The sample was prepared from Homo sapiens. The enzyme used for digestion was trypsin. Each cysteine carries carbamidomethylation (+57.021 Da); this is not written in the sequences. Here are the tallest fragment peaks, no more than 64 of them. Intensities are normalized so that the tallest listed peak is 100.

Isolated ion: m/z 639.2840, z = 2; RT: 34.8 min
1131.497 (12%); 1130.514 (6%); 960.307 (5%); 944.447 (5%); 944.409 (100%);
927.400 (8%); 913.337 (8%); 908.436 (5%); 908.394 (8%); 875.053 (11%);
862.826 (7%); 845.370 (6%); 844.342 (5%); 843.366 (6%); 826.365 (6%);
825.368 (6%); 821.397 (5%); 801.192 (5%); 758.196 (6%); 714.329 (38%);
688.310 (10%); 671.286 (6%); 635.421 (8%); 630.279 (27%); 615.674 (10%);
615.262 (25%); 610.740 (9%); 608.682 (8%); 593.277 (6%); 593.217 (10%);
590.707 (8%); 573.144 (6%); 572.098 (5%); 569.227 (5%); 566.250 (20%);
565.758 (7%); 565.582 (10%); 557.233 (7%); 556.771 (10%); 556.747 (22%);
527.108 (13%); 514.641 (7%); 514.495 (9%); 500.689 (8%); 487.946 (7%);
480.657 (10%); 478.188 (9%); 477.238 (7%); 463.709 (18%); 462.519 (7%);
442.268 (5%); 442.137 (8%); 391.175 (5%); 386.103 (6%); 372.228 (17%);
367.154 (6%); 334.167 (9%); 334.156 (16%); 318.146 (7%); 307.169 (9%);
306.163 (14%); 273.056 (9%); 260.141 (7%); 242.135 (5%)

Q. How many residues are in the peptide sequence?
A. Its length is 10 residues.

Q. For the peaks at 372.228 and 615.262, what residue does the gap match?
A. The spacing of 243.034 matches tyrosine (Y) with phosphorylation, whose residue mass is 243.030.

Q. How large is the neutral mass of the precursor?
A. The m/z less the proton mass (1.00728), all multiplied by 2, is 1276.553 Da.

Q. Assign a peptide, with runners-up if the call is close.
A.
#1 FWTEVY(ph)PGAK - 99%

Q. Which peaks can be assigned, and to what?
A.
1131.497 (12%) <unassigned>; 1130.514 (6%) <y(9)>; 960.307 (5%) <unassigned>; 944.447 (5%) <unassigned>; 944.409 (100%) <y(8)>;
927.400 (8%) <y(8)-NH3>; 913.337 (8%) <unassigned>; 908.436 (5%) <unassigned>; 908.394 (8%) <unassigned>; 875.053 (11%) <unassigned>;
862.826 (7%) <unassigned>; 845.370 (6%) <unassigned>; 844.342 (5%) <unassigned>; 843.366 (6%) <y(7)>; 826.365 (6%) <y(7)-H2O 13C>;
825.368 (6%) <y(7)-H2O>; 821.397 (5%) <unassigned>; 801.192 (5%) <unassigned>; 758.196 (6%) <unassigned>; 714.329 (38%) <y(6)>;
688.310 (10%) <unassigned>; 671.286 (6%) <unassigned>; 635.421 (8%) <unassigned>; 630.279 (27%) <precursor-H2O^2+>; 615.674 (10%) <unassigned>;
615.262 (25%) <y(5)>; 610.740 (9%) <unassigned>; 608.682 (8%) <unassigned>; 593.277 (6%) <unassigned>; 593.217 (10%) <unassigned>;
590.707 (8%) <unassigned>; 573.144 (6%) <unassigned>; 572.098 (5%) <unassigned>; 569.227 (5%) <unassigned>; 566.250 (20%) <unassigned>;
565.758 (7%) <y(9)^2+>; 565.582 (10%) <unassigned>; 557.233 (7%) <y(9)-NH3^2+>; 556.771 (10%) <unassigned>; 556.747 (22%) <y(9)-H2O^2+>;
527.108 (13%) <unassigned>; 514.641 (7%) <unassigned>; 514.495 (9%) <unassigned>; 500.689 (8%) <unassigned>; 487.946 (7%) <unassigned>;
480.657 (10%) <unassigned>; 478.188 (9%) <unassigned>; 477.238 (7%) <unassigned>; 463.709 (18%) <y(8)-H2O^2+>; 462.519 (7%) <unassigned>;
442.268 (5%) <unassigned>; 442.137 (8%) <unassigned>; 391.175 (5%) <unassigned>; 386.103 (6%) <unassigned>; 372.228 (17%) <y(4)>;
367.154 (6%) <unassigned>; 334.167 (9%) <unassigned>; 334.156 (16%) <b(2)>; 318.146 (7%) <unassigned>; 307.169 (9%) <unassigned>;
306.163 (14%) <a(2)>; 273.056 (9%) <unassigned>; 260.141 (7%) <unassigned>; 242.135 (5%) <unassigned>

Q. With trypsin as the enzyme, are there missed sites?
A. Zero missed sites.

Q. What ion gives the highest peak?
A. m/z 944.409 is identified as y(8), representing the last 8 residues (TEVYPGAK), charge 1+.

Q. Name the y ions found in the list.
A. y4, y5, y6, y7, y8 and y9.

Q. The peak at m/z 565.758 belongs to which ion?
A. The identity of the m/z 565.758 peak is y(9)^2+: the last 9 residues (WTEVYPGAK), charge 2+.